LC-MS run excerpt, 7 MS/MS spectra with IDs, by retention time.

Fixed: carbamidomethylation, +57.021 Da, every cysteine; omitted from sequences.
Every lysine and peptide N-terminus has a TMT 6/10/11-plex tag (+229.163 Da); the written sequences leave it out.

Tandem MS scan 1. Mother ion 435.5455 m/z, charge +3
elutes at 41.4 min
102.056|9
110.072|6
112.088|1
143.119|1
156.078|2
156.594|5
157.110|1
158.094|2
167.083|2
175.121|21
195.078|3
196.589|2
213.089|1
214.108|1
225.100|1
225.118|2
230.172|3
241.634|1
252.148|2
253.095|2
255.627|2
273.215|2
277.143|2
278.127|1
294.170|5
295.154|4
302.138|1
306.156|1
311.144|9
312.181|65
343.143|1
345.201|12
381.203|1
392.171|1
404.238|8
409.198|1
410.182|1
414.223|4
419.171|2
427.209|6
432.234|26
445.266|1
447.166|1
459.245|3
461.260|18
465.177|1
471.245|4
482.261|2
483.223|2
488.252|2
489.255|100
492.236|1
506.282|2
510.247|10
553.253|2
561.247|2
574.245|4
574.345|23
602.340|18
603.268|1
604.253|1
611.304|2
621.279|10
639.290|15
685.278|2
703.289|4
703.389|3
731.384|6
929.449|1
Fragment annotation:
y1 175.121
y2 312.181
y2++ 156.594
y3 427.209
y3++ 214.108
y4 574.245
y5 703.289
b1 345.201
b2 432.234
b3 489.255
b4 602.340
b5 731.384
y1-H2O 157.110
y1-NH3 158.094
y2-H2O 294.170
y2-NH3 295.154
y3-H2O 409.198
y3-NH3 410.182
y4-CH4SO 510.247
y5-CH4SO 639.290
y5-H2O 685.278
y5-H2O++ 343.143
b2-H2O 414.223
b3-H2O 471.245
b7-CH4SO 929.449
a2 404.238
a3 461.260
a4 574.345
a5 703.389
int. DH-CO 225.100
int. DH 253.095
immonium E 102.056
immonium H 110.072
immonium R-NH3 112.088
tag ion 230.172
Interpretation: DSGIEM[Oxidation]DHR (99%)
Share of listed intensity explained: 84%
Taxon: Desulfitobacterium hafniense

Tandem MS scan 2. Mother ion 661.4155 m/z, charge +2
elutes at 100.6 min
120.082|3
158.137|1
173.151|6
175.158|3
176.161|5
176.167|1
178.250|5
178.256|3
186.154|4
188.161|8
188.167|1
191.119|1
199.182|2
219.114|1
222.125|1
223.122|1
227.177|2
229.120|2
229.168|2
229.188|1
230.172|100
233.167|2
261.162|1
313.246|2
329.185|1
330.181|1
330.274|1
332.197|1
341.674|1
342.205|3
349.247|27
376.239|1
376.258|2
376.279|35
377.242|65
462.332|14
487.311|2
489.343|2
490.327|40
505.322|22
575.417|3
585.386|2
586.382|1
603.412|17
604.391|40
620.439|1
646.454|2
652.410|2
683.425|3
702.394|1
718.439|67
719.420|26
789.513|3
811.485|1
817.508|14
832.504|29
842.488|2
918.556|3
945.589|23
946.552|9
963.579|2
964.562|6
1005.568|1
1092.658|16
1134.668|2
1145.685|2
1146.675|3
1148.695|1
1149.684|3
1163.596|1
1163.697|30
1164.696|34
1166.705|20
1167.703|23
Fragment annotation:
y1 376.279
y2 505.322
y3 604.391
y4 719.420
y5 832.504
y6 945.589
b1 377.242
b2 490.327
b3 603.412
b4 718.439
b5 817.508
b6 946.552
y2-H2O 487.311
y3-H2O 586.382
y4-NH3 702.394
a1 349.247
a2 462.332
a3 575.417
a5 789.513
a6 918.556
precursor-H2O++ 652.410
int. II-CO 199.182
int. II 227.177
int. ID 229.120
int. IID 342.205
immonium F 120.082
tag ion 230.172
Interpretation: FIIDVEK (99%)
Share of listed intensity explained: 72%
Taxon: Desulfitobacterium hafniense

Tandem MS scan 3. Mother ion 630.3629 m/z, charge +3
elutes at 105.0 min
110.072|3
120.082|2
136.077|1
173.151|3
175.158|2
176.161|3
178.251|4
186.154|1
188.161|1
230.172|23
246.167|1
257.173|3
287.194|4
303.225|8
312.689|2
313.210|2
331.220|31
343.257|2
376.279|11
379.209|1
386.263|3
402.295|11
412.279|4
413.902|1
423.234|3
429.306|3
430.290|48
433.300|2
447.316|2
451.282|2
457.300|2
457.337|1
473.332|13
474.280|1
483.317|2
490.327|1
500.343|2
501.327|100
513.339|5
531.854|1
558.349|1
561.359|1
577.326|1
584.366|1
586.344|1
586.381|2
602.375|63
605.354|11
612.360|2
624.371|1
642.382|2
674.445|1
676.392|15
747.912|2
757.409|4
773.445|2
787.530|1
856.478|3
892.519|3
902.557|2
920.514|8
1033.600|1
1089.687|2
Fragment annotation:
y1 376.279
y2 513.339
y2++ 257.173
y3 642.382
y4 757.409
y4++ 379.209
y5 856.478
b1 343.257
b2 490.327
b3 605.354
b4 676.392
b5 773.445
b6 920.514
b7 1033.600
y3-H2O 624.371
y3-H2O++ 312.689
a6 892.519
immonium H 110.072
immonium F 120.082
tag ion 230.172
Interpretation: LFDAPFIVDEHK (99%)
Share of listed intensity explained: 24%
Taxon: Desulfitobacterium hafniense

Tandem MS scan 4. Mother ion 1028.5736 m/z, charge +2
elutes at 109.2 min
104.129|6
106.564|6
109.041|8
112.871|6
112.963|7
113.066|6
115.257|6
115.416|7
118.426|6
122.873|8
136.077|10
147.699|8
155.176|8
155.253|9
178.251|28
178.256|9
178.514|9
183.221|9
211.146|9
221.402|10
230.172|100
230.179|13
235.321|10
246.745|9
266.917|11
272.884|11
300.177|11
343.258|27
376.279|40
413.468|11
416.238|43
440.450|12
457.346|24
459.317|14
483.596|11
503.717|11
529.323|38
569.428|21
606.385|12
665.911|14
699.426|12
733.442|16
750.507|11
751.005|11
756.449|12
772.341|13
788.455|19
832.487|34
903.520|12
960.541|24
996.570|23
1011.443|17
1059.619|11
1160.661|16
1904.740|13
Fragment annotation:
y1 376.279
b2 416.238
b3 529.323
b5 699.426
b6 756.449
b7 903.520
b8 960.541
b9 1059.619
b10 1160.661
y2-CH4SO 459.317
y3-CH4SO 606.385
y5-CH4SO 832.487
precursor-CH4SO++ 996.570
tag ion 230.172
Interpretation: GELLGGFGVTPEFM[Oxidation]K (99%)
Share of listed intensity explained: 45%
Taxon: Desulfitobacterium hafniense

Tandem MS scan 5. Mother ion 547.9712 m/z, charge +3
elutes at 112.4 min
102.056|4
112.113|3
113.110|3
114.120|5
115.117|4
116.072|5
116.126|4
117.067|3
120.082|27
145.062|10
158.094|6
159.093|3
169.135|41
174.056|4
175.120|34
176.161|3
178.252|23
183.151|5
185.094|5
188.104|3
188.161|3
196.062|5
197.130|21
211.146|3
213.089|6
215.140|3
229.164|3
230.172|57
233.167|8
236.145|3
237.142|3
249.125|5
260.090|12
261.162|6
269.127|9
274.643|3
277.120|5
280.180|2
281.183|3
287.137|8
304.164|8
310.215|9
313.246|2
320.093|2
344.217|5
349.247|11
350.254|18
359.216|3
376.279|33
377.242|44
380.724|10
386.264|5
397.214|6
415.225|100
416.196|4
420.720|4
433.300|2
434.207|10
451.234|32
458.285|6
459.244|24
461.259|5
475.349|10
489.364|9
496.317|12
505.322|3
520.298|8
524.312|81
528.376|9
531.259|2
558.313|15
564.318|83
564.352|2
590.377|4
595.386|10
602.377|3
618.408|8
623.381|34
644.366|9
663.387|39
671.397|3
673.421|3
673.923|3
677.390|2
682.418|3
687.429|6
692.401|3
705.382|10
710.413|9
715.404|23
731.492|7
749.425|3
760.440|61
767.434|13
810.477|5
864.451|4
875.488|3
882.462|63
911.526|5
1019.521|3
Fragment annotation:
y1 175.120
y2 304.164
y3 451.234
y4 564.318
y5 663.387
y6 760.440
y6++ 380.724
y9 1019.521
b1 377.242
b2 524.312
b3 623.381
b4 710.413
b5 767.434
b6 882.462
y1-NH3 158.094
y2-NH3 287.137
y3-NH3 434.207
b4-H2O 692.401
b5-H2O 749.425
b6-H2O 864.451
a1 349.247
a2 496.317
a3 595.386
a4 682.418
int. SG-CO 117.067
int. SG 145.062
int. PV-CO 169.135
int. DP-CO 185.094
int. PV 197.130
int. DP 213.089
int. LF-CO 233.167
int. FE-CO 249.125
int. SGD 260.090
int. LF 261.162
int. FE 277.120
int. PVL 310.215
immonium E 102.056
immonium F 120.082
tag ion 230.172
Interpretation: FFVSGDPVLFER (99%)
Share of listed intensity explained: 63%
Taxon: Desulfitobacterium hafniense

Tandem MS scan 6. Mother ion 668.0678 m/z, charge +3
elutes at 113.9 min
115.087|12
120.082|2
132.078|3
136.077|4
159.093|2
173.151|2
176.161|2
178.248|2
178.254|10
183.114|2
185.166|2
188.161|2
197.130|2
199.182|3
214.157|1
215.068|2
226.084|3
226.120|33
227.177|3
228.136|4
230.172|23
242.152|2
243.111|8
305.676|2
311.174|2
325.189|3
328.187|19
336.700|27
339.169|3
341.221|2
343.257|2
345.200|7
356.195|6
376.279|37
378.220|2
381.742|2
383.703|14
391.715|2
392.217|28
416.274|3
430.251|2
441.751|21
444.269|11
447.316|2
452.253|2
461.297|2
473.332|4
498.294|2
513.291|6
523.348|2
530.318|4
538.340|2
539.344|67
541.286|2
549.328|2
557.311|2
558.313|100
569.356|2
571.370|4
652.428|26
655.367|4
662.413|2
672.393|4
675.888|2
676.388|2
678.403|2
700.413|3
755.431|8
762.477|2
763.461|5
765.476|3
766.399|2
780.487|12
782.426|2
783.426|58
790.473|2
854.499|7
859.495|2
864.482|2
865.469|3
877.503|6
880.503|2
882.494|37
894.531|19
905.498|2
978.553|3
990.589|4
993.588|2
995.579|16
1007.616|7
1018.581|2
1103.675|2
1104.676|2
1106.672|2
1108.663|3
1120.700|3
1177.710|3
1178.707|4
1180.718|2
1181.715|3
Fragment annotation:
y1 376.279
y2 539.344
y3 652.428
y4 780.487
y5 894.531
y6 1007.616
y7 1120.700
b1 345.200
b2 444.269
b3 558.313
b4 655.367
b5 783.426
b6 882.494
b7 995.579
b8 1108.663
y4-H2O 762.477
y4-NH3 763.461
y5-NH3 877.503
y6-NH3 990.589
y7-NH3 1103.675
b3-NH3 541.286
b5-NH3 766.399
b6-H2O 864.482
b6-NH3 865.469
b7-NH3 978.553
a2 416.274
a3 530.318
a5 755.431
a6 854.499
int. LL-CO 199.182
int. QL-CO 214.157
int. PQ 226.120
int. LL 227.177
int. QV 228.136
int. QL 242.152
int. NQ 243.111
int. VNP 311.174
int. PQV 325.189
int. QVL 341.221
int. LNQ 356.195
immonium Y 136.077
tag ion 230.172
y7-NH3 isotope 1104.676
Interpretation: DVNPQVLLNQLYK (99%)
Share of listed intensity explained: 70%
Taxon: Desulfitobacterium hafniense

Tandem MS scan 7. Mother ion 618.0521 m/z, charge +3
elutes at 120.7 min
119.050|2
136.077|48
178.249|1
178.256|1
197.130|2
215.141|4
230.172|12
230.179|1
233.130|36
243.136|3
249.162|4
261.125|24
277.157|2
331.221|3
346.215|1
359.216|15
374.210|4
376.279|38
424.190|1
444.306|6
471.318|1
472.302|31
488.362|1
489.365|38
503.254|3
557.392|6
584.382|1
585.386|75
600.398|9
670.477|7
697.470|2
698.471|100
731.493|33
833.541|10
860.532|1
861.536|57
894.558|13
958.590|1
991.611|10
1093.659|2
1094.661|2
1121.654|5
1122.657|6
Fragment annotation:
y1 376.279
y2 489.365
y4 731.493
y5 894.558
y6 991.611
b1 359.216
b2 472.302
b3 585.386
b4 698.471
b5 861.536
b6 958.590
b7 1121.654
y3-H2O 600.398
a1 331.221
a2 444.306
a3 557.392
a4 670.477
a5 833.541
a7 1093.659
int. IE-CO 215.141
int. YP-CO 233.130
int. IE 243.136
int. LY-CO 249.162
int. YP 261.125
int. LY 277.157
int. LYP 374.210
int. YPY 424.190
int. PYIE 503.254
immonium Y 136.077
tag ion 230.172
a7 isotope 1094.661
b7 isotope 1122.657
Interpretation: EILLYPYIELK (99%)
Share of listed intensity explained: 97%
Taxon: Desulfitobacterium hafniense

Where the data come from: The sample analysed here came from Desulfitobacterium hafniense DCB-2. Conditions of this sample: strain: DCB-2; material: cells; extract: OFF-Gel peptide fraction; fraction: 02. The digesting enzyme was trypsin. MS2 spectra: HCD, acquired on Orbitrap Fusion Lumos.